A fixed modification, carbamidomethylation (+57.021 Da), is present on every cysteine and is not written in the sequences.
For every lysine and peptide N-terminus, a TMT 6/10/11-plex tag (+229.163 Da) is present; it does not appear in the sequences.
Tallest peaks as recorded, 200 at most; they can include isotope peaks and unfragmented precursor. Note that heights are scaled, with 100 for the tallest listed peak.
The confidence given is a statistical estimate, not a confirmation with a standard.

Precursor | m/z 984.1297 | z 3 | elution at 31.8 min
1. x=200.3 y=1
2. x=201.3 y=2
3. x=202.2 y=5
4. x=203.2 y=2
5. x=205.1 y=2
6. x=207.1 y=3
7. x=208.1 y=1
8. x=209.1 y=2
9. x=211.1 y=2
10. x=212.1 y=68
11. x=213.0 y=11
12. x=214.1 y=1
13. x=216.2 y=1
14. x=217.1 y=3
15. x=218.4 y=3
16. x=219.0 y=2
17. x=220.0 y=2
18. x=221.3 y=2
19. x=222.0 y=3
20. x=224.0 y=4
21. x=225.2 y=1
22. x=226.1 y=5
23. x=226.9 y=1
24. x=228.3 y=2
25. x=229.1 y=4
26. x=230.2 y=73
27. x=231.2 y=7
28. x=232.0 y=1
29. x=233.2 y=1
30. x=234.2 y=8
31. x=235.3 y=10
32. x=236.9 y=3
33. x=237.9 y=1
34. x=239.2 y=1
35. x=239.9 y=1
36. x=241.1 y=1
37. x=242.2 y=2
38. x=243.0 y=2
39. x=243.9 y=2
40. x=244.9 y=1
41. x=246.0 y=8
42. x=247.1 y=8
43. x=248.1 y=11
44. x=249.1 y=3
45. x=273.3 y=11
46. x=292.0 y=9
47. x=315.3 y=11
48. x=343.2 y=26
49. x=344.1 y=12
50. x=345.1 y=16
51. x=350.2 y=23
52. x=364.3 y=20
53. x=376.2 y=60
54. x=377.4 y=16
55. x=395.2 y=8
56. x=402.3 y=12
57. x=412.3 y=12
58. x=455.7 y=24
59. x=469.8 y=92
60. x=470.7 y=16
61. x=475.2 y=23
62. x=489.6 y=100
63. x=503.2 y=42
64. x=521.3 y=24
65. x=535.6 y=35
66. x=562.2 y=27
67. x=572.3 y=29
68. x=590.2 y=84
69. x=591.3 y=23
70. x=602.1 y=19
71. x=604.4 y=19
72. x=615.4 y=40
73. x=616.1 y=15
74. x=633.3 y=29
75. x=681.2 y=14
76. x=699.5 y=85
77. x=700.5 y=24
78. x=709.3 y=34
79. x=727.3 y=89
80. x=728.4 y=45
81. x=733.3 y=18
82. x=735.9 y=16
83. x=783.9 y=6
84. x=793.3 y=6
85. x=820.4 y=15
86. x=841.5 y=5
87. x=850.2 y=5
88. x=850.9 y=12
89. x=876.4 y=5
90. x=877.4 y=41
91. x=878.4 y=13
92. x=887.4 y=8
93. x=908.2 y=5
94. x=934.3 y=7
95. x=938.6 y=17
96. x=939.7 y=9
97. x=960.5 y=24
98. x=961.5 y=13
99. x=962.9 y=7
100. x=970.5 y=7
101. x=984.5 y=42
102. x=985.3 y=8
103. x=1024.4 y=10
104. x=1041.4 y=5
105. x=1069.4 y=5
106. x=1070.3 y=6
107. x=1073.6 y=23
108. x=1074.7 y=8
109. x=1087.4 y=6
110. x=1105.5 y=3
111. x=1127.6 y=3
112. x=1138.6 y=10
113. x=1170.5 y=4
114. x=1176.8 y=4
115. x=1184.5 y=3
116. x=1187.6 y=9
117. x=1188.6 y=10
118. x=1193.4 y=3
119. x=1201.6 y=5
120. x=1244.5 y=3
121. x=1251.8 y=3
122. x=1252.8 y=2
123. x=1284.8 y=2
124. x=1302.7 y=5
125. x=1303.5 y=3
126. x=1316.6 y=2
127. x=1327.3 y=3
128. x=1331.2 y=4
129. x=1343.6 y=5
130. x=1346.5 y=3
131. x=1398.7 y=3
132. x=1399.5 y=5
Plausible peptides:
1. DGTSHPNMCLQNDNLM(ox)GSEDLK: 99%
Mods: oxidation on M16
Monoisotopic mass: 2949.3672 Da
Error: +0.0 ppm
Backbone bonds with an ion: 16 of 21
Precursor neutral mass: 2949.367 Da
Residues whose order the peaks leave open: P6-N7, L10-Q11, N12-D13, N14-L15, D20-L21
Peak identities: 376.2 (y1), 604.4 (y3), 733.3 (y4), 820.4 (y5), 877.4 (y6), 1024.4 (y7), 1251.8 (y9), 345.1 (b1), 402.3 (b2), 503.2 (b3), 590.2 (b4), 727.3 (b5), 364.3 (b5++), 469.8 (b7++), 1069.4 (b8), 535.6 (b8++), 615.4 (b9++), 735.9 (b11++), 572.3 (b4-H2O), 709.3 (b5-H2O), 475.2 (a3), 562.2 (a4), 1041.4 (a8), 377.4 (y1 iso1), 591.3 (b4 iso1), 728.4 (b5 iso1), 878.4 (y6 iso1), 1252.8 (y9 iso1)

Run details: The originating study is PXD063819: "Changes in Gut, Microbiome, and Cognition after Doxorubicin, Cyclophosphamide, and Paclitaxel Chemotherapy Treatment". Sampled organism(s): Mus musculus. Peptides were generated by digestion with trypsin. The instrument in this experiment was Orbitrap Eclipse. Fragment m/z values are accurate only to about 0.5.